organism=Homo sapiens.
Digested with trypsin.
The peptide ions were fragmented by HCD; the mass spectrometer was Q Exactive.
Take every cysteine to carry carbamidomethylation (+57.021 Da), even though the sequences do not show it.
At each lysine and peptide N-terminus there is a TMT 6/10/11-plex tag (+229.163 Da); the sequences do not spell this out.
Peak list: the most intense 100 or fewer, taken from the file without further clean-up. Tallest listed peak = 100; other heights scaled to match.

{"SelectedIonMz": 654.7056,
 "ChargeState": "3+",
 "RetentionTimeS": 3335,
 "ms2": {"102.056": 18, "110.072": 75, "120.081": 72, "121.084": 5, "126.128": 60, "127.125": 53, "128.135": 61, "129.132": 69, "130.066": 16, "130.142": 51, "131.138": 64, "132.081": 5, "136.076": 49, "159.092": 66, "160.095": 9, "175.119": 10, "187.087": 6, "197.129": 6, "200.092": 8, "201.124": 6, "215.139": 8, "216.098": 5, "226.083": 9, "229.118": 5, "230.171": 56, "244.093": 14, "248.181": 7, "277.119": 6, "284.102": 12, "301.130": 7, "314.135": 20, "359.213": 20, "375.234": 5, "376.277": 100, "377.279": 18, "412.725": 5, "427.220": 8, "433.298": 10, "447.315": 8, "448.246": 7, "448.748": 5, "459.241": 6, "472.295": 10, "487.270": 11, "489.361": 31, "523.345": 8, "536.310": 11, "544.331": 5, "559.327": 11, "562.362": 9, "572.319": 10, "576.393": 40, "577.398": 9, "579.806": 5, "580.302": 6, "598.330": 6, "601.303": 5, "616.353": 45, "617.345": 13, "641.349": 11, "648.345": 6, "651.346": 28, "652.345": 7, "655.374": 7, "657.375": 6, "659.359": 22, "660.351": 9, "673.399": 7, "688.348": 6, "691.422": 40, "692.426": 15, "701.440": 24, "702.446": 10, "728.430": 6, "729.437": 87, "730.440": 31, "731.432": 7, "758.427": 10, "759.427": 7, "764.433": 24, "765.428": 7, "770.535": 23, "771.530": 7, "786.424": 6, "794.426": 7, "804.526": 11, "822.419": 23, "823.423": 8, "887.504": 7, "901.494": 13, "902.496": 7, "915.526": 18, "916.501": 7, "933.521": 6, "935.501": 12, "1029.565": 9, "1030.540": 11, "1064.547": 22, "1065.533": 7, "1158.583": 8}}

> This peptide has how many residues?
13 residues.

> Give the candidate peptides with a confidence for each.
EISGLWNELDSLK
Confidence in the match: confident

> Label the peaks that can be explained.
376.277 -> y1, 489.361 -> y2, 576.393 -> y3, 691.422 -> y4, 617.345 -> y8++, 359.213 -> b1, 472.295 -> b2, 559.327 -> b3, 616.353 -> b4, 729.437 -> b5, 915.526 -> b6, 1029.565 -> b7, 701.440 -> a5, 102.056 -> immonium E, 159.092 -> immonium W, 230.171 -> cleaved tag, 126.128 -> reporter ion, 127.125 -> reporter ion, 128.135 -> reporter ion, 129.132 -> reporter ion, 130.142 -> reporter ion, 131.138 -> reporter ion, 160.095 -> immonium W isotope, 377.279 -> y1 isotope, 577.398 -> y3 isotope, 692.426 -> y4 isotope, 702.446 -> a5 isotope, 730.440 -> b5 isotope
Probably mixed in: DNLSYIEHIFEISR, 3+, precursor 655.68. Ions: 175.119 -> y1, 375.234 -> y3, 459.241 -> b2, 651.346 -> y5, 659.359 -> b4, 764.433 -> y6, 822.419 -> b5, 901.494 -> y7, 935.501 -> b6, 1030.540 -> y8, 1064.547 -> b7